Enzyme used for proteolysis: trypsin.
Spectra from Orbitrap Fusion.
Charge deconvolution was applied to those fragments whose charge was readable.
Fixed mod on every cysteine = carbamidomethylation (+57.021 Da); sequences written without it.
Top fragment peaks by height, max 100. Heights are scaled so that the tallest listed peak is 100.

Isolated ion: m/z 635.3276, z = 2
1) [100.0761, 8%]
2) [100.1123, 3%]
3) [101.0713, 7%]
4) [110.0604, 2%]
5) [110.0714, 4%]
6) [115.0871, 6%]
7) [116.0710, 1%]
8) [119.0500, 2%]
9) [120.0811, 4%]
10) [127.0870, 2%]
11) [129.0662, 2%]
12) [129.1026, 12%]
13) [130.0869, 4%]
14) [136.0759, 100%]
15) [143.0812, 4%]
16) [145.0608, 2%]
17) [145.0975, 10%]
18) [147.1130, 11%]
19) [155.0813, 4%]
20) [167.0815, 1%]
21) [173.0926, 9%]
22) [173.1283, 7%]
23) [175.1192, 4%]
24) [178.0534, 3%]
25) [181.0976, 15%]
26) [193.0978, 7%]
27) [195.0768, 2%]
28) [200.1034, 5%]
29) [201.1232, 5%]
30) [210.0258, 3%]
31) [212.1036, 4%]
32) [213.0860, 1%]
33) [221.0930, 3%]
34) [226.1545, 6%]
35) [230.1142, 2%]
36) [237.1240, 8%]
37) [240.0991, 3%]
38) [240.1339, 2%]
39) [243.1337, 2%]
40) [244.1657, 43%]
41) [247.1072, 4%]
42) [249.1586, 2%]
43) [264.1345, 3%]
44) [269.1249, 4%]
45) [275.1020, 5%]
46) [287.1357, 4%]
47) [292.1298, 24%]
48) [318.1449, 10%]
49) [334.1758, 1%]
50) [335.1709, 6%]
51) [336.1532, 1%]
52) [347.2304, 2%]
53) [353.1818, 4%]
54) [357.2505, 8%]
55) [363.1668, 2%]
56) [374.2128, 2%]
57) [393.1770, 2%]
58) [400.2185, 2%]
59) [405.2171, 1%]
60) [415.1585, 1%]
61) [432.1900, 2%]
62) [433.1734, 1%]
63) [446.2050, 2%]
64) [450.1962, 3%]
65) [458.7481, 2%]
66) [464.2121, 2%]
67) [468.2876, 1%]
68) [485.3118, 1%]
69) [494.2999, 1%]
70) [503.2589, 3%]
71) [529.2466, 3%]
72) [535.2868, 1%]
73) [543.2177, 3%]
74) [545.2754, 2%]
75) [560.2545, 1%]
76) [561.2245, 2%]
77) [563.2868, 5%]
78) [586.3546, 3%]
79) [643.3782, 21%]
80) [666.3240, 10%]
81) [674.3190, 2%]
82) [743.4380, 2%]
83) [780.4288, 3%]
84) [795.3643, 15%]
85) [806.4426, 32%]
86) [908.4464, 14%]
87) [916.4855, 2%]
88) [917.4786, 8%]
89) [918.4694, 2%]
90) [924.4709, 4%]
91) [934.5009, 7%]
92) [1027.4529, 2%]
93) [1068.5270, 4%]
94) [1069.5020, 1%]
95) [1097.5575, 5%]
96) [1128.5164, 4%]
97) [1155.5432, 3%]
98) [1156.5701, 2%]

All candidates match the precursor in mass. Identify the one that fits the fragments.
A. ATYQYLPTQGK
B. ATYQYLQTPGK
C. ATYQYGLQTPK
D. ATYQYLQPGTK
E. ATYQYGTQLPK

E. In terms of matched b and y ions, the counts are 8 for A, 8 for B, 10 for C, 8 for D and 12 for E.

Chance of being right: 99%
Assigned peaks: y1 +K (147.1130), y2 +P (244.1657), y3 +L (357.2505), y4 +Q (485.3118), y5 +T (586.3546), y6 +G (643.3782), y7 +Y (806.4426), y8 +Q (934.5009), y9 +Y (1097.5575), b2 +AT (173.0926), b3 +Y (336.1532), b4 +Q (464.2121), y1-H2O (129.1026), y1-NH3 (130.0869), y2-H2O (226.1545), y8-H2O (916.4855), y8-NH3 (917.4786), y8-H2O^2 (458.7481), b2-H2O (155.0813), b3-H2O (318.1449), b4-H2O (446.2050), a2 (145.0975), internal YG-CO (193.0978), internal TQ-H2O (212.1036), internal YG (221.0930), internal TQ (230.1142), internal YQ-CO (264.1345), internal GTQ-H2O (269.1249), internal GTQ (287.1357), internal YQ (292.1298), internal TYQ (393.1770), internal GTQL (400.2185), internal QYGT (450.1962), Q immonium (101.0713), Y immonium (136.0759)